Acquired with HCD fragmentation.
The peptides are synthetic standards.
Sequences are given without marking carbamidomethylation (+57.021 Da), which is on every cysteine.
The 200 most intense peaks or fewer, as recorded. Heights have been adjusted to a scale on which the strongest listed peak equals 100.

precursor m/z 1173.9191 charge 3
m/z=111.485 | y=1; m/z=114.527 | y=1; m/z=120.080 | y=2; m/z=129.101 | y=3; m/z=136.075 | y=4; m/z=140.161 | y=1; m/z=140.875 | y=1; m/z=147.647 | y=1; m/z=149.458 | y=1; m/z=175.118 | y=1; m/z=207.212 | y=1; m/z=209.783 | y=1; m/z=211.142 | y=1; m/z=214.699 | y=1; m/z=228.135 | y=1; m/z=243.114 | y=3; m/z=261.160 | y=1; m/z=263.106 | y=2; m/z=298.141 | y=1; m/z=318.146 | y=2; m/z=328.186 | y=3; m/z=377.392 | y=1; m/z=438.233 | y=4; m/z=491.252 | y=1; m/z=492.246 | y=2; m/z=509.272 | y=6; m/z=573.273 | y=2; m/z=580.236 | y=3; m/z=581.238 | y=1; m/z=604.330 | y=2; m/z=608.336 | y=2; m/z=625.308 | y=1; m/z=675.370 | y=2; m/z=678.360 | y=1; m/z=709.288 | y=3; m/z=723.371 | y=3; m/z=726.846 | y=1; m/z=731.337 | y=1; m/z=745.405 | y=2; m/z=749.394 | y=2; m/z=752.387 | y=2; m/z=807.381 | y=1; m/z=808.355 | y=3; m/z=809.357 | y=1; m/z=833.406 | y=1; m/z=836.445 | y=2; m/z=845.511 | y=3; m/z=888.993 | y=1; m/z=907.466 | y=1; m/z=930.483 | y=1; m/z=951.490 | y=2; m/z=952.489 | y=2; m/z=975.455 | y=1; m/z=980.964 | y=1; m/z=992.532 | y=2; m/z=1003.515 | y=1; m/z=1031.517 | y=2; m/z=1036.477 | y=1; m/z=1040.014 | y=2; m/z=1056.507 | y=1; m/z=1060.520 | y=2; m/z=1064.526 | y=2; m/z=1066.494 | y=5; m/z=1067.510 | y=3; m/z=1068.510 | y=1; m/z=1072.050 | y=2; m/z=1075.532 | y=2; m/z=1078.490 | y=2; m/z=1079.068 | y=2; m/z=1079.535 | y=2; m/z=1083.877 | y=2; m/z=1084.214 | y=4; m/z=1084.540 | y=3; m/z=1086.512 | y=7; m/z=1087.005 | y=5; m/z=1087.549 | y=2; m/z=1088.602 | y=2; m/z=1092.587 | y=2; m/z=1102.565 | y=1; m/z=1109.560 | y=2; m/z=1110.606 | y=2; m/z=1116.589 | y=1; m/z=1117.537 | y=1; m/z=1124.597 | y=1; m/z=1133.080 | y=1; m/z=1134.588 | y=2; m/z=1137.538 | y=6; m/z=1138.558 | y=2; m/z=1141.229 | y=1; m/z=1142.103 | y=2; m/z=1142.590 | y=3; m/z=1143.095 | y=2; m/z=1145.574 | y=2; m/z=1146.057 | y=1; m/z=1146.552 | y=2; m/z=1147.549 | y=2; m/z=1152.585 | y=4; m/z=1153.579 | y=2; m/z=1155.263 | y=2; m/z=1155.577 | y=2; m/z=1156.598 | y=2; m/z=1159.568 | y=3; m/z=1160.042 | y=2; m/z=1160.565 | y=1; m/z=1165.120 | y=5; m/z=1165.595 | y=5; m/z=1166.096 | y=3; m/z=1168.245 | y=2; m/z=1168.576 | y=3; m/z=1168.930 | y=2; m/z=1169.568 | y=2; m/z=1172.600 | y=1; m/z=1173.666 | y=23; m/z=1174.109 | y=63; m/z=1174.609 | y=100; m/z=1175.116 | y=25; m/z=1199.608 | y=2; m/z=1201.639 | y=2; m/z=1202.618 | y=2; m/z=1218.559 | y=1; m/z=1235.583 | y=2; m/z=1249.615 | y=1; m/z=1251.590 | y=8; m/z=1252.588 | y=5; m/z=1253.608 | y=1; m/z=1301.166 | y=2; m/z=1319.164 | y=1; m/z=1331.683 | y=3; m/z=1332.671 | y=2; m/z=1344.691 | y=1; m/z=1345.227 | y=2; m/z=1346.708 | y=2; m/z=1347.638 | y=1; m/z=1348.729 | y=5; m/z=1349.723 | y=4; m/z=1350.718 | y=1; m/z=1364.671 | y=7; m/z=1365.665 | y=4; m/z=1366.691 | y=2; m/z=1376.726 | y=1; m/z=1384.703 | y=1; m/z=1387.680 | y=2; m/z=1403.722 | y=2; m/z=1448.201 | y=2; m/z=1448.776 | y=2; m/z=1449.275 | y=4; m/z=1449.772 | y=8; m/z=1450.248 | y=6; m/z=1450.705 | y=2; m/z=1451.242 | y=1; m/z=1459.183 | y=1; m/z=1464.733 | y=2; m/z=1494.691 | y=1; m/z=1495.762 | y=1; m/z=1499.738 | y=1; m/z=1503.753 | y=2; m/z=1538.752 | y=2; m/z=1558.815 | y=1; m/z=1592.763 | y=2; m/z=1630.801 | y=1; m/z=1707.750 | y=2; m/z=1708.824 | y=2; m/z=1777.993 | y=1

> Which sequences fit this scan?
VDLYIKINQNFPGYFDEVINADDLDVAYQK
Match confidence: almost certain
Next best: none

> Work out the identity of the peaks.
120.08 = immonium F | 129.10 = y(1)-H2O | 136.08 = immonium Y | 318.15 = int PGY | 328.19 = b(3) | 438.23 = y(3) | 491.25 = b(4) | 492.25 = y(4)-NH3 | 509.27 = y(4) | 580.24 = int PGYFD | 581.24 = int PGYFD isotope | 604.33 = b(5) | 608.34 = y(5) | 723.37 = y(6) | 836.45 = y(7) | 845.51 = b(7) | 951.49 = y(8) | 952.49 = y(8) isotope | 1066.49 = y(9) | 1086.51 = y(19)++ | 1087.01 = y(19)++ isotope | 1137.54 = y(10) | 1160.04 = y(20)++ | 1168.25 = parent-NH3+++ | 1168.58 = parent-NH3+++ isotope | 1173.67 = a(10) | 1201.64 = b(10) | 1251.59 = y(11) | 1252.59 = y(11) isotope | 1331.68 = b(11)-NH3 | 1347.64 = y(12)-NH3 | 1348.73 = b(11) | 1349.72 = b(11) isotope | 1350.72 = b(11) 2nd isotope | 1364.67 = y(12) | 1365.67 = y(12) isotope | 1448.20 = b(25)-NH3++ | 1592.76 = y(14)

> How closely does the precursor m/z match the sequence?
The calculated m/z is 1173.9155, so the error is +3.1 ppm.

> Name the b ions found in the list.
b3, b4, b5, b7, b10 and b11.

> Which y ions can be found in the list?
y3, y4, y5, y6, y7, y8, y9, y10, y11, y12, y14, y19 and y20.

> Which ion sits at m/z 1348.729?
Peak at m/z 1348.729, assigned b(11): the first 11 residues (VDLYIKINQNF), charge 1+.